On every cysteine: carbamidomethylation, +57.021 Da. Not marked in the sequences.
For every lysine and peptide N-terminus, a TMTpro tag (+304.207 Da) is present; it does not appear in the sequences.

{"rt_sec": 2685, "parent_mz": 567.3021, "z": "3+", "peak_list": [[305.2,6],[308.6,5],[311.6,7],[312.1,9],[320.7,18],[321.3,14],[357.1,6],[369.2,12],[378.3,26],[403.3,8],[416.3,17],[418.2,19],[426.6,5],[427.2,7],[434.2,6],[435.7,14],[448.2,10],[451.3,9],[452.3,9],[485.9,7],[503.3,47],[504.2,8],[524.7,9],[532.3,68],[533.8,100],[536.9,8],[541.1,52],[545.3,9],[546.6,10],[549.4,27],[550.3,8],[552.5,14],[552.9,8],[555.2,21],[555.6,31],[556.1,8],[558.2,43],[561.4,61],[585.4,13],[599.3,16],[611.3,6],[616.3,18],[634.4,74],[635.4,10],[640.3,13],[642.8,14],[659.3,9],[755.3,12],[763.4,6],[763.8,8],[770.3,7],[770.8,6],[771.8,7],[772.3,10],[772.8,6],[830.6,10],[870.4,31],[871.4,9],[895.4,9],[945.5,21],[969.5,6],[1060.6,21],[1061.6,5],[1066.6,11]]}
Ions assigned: y10^2 533.8; b3 634.4; prec-H2O^3 561.4; y5 503.3; y8 870.4; y7^2 378.3; b6 945.5; b7 1060.6; b3-H2O 616.3; y6^2 320.7; y4 416.3; b8^2 599.3; y8^2 435.7; b9^2 642.8; y6 640.3; y7-H2O^2 369.2; y10 1066.6; b3 13C 635.4; b5 830.6; y8 13C 871.4; y5 13C 504.2; y6-H2O^2 311.6; b12^2 763.4; b1 434.2; y9 969.5; b7 13C 1061.6
Best candidate: EVTPVDDHSGIAR
Estimated probability: 0.99
Elemental formula: C66[13C]7H119N19[15N]2O25; Monoisotopic mass: 1698.8862 Da; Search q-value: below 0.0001; Protein match: Coenzyme Q-binding protein COQ10 START domain-containing protein (KY5_1321c, A0A291Q3Q8); Location: 64-76; Organism: Streptomyces formicae; Order taken from the database: V2-T3, G10-A12

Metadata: Derived from Streptomyces formicae. Recorded for this sample: material: whole-cell biomass; medium: SFM agar; time: 5 days growth. Protease: trypsin. Instrument = Orbitrap Eclipse; fragmentation = CID. Fragments were measured at unit resolution, so match them within 0.5 m/z.